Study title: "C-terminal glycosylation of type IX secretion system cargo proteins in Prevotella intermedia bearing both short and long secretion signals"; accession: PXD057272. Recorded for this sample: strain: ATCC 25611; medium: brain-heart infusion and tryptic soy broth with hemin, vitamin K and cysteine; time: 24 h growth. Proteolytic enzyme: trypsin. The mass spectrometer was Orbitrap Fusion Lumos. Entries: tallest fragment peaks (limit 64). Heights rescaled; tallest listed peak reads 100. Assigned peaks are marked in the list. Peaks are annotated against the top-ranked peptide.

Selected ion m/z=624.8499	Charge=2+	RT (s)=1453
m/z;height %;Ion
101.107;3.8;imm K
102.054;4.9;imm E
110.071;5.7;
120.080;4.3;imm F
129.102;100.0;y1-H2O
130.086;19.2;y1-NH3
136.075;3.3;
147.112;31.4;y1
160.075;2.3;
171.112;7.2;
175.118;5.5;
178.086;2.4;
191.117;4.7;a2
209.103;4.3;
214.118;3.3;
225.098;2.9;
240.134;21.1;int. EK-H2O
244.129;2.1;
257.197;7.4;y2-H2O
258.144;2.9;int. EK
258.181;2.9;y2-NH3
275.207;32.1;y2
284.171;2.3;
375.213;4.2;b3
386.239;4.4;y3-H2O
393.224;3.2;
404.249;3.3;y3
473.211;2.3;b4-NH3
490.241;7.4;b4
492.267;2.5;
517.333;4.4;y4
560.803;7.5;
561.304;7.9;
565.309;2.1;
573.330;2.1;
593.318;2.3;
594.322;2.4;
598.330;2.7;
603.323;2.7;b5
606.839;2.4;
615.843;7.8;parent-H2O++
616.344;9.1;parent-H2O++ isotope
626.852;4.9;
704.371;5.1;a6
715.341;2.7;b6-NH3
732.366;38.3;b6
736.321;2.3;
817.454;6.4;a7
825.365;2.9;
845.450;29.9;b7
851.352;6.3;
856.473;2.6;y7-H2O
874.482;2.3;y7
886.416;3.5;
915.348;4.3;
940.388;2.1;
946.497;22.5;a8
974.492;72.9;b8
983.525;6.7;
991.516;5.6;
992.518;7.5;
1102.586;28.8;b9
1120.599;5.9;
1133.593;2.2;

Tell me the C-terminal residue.
Lysine [K].

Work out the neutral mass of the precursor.
1247.685 Da, from (m/z − 1.00728) × 2.

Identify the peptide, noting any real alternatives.
AFRDIELEKK (99%)

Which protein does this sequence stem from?
Fumarate hydratase class I (CTM58_01140, A0A2M8TSB0), residues 265 to 274 (shared; other genes: 11).

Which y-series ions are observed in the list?
y1, y2, y3, y4 and y7.

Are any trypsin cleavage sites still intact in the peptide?
Missed cleavages: 2; C-terminal to R3 and K9.

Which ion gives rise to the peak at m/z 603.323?
m/z 603.323 = b5; the first 5 residues (AFRDI), charge 1+.